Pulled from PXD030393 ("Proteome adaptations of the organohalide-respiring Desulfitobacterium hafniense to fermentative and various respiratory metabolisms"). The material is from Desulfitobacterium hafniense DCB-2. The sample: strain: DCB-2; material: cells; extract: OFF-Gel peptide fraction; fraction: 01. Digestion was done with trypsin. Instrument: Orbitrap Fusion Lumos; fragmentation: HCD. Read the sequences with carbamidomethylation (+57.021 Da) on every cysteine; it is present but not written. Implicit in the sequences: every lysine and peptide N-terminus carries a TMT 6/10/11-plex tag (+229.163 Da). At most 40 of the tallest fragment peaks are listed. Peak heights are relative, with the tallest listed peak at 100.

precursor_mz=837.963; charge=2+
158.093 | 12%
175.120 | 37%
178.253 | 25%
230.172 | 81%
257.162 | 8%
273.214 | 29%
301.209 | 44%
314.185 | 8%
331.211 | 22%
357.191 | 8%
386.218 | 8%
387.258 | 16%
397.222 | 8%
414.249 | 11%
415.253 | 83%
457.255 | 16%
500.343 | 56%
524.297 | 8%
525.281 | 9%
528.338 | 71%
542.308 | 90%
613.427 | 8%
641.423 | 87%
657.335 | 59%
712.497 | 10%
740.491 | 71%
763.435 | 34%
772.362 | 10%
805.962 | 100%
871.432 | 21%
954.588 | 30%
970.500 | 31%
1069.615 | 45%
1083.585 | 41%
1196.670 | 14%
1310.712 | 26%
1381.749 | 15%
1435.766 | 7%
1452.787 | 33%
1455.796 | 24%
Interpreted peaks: 175.120 is y1, 331.211 is y3, 301.209 is b1, 415.253 is b2, 528.338 is b3, 641.423 is b4, 740.491 is b5, 954.588 is b7, 1069.615 is b8, 158.093 is y1-NH3, 257.162 is y2-NH3, 314.185 is y3-NH3, 414.249 is y4-CH4SO, 542.308 is y5-CH4SO, 657.335 is y6-CH4SO, 772.362 is y7-CH4SO, 871.432 is y8-CH4SO, 970.500 is y9-CH4SO, 1083.585 is y10-CH4SO, 1196.670 is y11-CH4SO, 1310.712 is y12-CH4SO, 273.214 is a1, 387.258 is a2, 500.343 is a3, 613.427 is a4, 712.497 is a5, 805.962 is precursor-CH4SO^2+, 230.172 is tag ion
Best candidate: ANILVVDDQM(ox)GVR, secure, 99%
Modifications: oxidation on M10
Chemical formula: C68[13C]4H124N19[15N]O23S
Monoisotopic mass: 1673.8973 Da
Protein's organism: Desulfitobacterium hafniense
Observed mass: 1673.911 Da